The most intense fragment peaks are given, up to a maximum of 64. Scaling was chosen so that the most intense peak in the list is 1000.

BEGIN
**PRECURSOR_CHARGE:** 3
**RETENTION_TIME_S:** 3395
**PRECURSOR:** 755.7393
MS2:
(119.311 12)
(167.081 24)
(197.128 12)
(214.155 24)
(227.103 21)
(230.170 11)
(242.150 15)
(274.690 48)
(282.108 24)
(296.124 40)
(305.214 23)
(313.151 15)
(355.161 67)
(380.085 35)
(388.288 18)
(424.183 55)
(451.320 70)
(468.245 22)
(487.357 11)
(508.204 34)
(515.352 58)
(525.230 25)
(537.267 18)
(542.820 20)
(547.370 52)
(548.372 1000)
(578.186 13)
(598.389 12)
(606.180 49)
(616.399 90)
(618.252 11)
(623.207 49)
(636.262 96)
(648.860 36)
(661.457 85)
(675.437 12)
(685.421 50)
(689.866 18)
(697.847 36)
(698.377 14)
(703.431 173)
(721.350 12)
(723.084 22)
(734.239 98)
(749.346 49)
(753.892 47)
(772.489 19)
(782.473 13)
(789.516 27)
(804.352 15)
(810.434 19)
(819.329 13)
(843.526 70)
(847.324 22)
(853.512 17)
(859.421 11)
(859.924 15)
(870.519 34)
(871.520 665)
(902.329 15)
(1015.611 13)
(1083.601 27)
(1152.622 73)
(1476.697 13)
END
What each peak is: 451.32 = y1 +K(tmtpro), 548.37 = y2 +P, 274.69 = y2(2+), 661.46 = y3 +I, 789.52 = y4 +Q, 1015.61 = y6 +PE, 697.85 = y9(2+) +PDS(ph), 515.35 = b2 +(tmtpro)-PL, 616.40 = b3 +T, 703.43 = b4 +S, 871.52 = b6 +PA, 1083.60 = b8 +PD, 1476.70 = b11 +S(ph)PE, 772.49 = y4-17, 542.82 = y7-98(2+), 648.86 = y9-98(2+), 598.39 = b3-18, 685.42 = b4-18, 782.47 = b5-18, 853.51 = b6-18, 1152.62 = b9-98, 487.36 = a2, 675.44 = a4, 843.53 = a6, 723.08 = precursor-98(3+), 214.16 = int QI-28, 227.10 = int PE, 242.15 = int QI, 355.16 = int PEQ, 380.09 = int PDS(ph), 468.25 = int PEQI, 606.18 = int PDS(ph)PE, 734.24 = int PDS(ph)PEQ, 305.21 = tag ion
Plausible peptides:
1. (tmtpro)-PLTSPAPDS(ph)PEQIPK(tmtpro) [0.99]
Calculated mass: 2264.1951 Da | Error: +0.4 ppm | Matched intensity: 79% | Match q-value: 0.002 | Protein match: Rho family-interacting cell polarization regulator 1 (Ripor1, Q68FE6) | Observed mass: 2264.196 Da | Stretches of unproven order: P1-L2, P5-A6, P7-D8, P10-E11

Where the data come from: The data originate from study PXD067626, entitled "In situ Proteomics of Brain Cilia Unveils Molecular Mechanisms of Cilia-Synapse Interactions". Derived from Mus musculus. Conditions of this sample: extract: streptavidin-enriched biotinylated proteins. enzyme=trypsin. MS2 fragmentation method: HCD.